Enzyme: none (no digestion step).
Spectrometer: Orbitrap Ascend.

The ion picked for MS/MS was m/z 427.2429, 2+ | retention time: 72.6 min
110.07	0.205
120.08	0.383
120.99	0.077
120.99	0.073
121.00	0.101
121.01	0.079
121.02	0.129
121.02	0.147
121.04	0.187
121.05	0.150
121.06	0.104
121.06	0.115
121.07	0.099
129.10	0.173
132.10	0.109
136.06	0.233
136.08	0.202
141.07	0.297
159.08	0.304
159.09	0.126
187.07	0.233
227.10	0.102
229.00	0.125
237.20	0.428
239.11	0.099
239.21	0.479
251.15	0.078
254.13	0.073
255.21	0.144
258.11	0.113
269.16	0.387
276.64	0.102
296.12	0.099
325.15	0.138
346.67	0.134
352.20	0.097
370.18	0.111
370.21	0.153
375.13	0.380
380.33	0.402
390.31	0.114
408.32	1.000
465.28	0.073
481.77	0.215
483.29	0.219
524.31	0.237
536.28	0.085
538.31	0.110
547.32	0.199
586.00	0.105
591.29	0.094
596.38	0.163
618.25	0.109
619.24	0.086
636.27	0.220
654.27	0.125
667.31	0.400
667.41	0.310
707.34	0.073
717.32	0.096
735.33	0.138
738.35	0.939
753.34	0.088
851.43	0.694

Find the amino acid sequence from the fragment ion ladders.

The precursor appears at m/z 427.2429 with charge 2+; its neutral mass is 852.471 Da.

y ladder, read from the C-terminal end, beginning with water plus a proton (19.018):
y1 132.10: +113.08 = L/I
y2 269.16: +137.06 = H
y3 370.21: +101.05 = T
y4 483.29: +113.08 = L/I
y5 596.38: +113.09 = L/I
y6 667.41: +71.03 = A
Taking the last y ion from MH+ leaves 186.07 = a gap that fits W, or A + D, or E + G (order open)

b series, N-terminal residue first, counted from a proton (1.007):
b 187.07: +186.06 = a gap that fits W, or A + D, or E + G (order open)
b 258.11: +71.04 = A

These singly charged ions give only part of the sequence: {186.06}ALLTHL. L is written for L/I.

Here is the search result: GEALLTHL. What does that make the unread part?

186.06 = GE (calculated 186.064)
Peptide mass: 852.471 Da (calculated).

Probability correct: 0.99
Peak annotations:
- 110.07: imm. H
- 132.10: y1+
- 159.08: a2+
- 187.07: b2+
- 251.15: y2-H2O+
- 258.11: b3+
- 269.16: y2+
- 352.20: y3-H2O+
- 370.21: y3+
- 465.28: y4-H2O+
- 483.29: y4+
- 596.38: y5+
- 667.41: y6+